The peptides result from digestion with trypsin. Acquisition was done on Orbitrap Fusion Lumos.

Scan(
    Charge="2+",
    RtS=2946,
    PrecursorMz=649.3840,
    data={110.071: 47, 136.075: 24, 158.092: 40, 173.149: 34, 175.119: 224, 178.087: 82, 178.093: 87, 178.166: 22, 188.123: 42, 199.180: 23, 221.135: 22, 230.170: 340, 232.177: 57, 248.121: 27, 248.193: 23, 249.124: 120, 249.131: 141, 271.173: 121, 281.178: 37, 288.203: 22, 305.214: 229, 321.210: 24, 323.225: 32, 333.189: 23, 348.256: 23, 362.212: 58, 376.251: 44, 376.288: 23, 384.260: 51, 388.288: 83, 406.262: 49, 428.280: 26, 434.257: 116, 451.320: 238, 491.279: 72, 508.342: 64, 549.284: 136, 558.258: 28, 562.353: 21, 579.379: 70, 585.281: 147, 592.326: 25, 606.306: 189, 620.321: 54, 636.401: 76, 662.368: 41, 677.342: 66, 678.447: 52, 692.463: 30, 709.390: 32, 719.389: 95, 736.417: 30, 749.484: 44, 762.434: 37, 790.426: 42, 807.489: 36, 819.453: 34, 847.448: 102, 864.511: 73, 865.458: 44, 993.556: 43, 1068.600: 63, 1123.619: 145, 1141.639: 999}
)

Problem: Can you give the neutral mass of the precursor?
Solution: The calculation (m/z − 1.00728) × 2 returns 1296.753 Da.

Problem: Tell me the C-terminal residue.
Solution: It is lysine (K).

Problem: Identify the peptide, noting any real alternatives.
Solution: (+304.21)-EGEGLGK(+304.21)
Match confidence: very strong, 99%
Close rivals: none found

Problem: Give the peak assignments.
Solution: 305.21 = intact tag, 406.26 = a1, 434.26 = b1, 451.32 = y1, 491.28 = b2, 508.34 = y2, 592.33 = a3, 620.32 = b3, 677.34 = b4, 678.45 = y4, 762.43 = a5, 790.43 = b5, 807.49 = y5, 819.45 = a6, 847.45 = b6, 864.51 = y6